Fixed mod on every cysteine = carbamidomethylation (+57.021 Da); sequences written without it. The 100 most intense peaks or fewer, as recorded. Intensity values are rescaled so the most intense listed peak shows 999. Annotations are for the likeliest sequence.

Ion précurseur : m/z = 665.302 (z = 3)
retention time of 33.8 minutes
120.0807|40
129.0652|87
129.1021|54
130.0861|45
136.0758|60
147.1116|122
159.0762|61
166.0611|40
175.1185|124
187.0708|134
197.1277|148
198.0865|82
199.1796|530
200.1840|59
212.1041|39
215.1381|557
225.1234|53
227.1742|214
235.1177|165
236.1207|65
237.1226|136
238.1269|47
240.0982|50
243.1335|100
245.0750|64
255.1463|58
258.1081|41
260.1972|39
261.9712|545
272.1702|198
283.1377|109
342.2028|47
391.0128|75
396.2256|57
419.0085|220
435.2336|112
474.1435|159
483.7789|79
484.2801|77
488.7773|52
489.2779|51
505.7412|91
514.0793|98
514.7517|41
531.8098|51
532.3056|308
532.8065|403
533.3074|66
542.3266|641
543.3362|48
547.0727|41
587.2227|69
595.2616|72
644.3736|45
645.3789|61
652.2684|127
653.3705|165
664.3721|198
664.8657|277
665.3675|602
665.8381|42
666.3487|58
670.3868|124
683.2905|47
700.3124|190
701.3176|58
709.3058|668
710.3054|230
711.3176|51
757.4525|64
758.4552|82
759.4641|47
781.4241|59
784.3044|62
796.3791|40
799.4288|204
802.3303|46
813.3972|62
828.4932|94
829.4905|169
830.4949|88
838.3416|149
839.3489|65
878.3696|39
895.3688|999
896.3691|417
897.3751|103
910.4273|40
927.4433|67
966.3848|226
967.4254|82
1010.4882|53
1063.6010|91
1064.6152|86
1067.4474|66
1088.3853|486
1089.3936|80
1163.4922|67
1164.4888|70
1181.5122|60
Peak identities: y1 +R 175.12 | y2 +P 272.17 | y3 +Y 435.23 | y4 +C 595.26 | y6 +GG 709.31 | y7 +E 838.34 | y8 +G 895.37 | y10 +TA 1067.45 | y11 +N 1181.51 | b2 +LI 227.17 | b3 +D 342.20 | b6 +END 700.31 | b7 +L 813.40 | b8 +N 927.44 | y2-NH3 255.15 | y11-H2O 1163.49 | b6-NH3 683.29 | b7-NH3 796.38 | b9-H2O 1010.49 | a2 199.18 | AGE-H2O internal 240.10 | AGE internal 258.11 | DEND internal 474.14 | imm. Y 136.08 | a2 13C 200.18 | b6 13C 701.32 | y6 13C 710.31 | y7 13C 839.35 | y8 13C 896.37 | y8 13C2 897.38 | y11-H2O 13C 1164.49
Possible sequences:
1. LIDENDLNTAGEGGCYPR (secure, 99%)
Calculated monoisotopic mass: 1992.8847 Da
Share of listed intensity explained: 36%
Backbone bonds with an ion: 12 of 17
From protein: ATP-dependent RNA helicase glh-2 (glh-2, Q966L9)
Neutral mass: 1992.884 Da
Order not shown by the fragments: E4-D6, T9-A10

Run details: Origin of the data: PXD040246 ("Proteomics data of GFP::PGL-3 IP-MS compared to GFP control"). Sample origin: Caenorhabditis elegans. The sample: material: embryos; treatment: heat stress (26 °C); extract: GFP-Trap immunoprecipitation. Enzymatic digestion was performed using trypsin. Mass spectrometer Orbitrap Exploris 480, fragmentation HCD.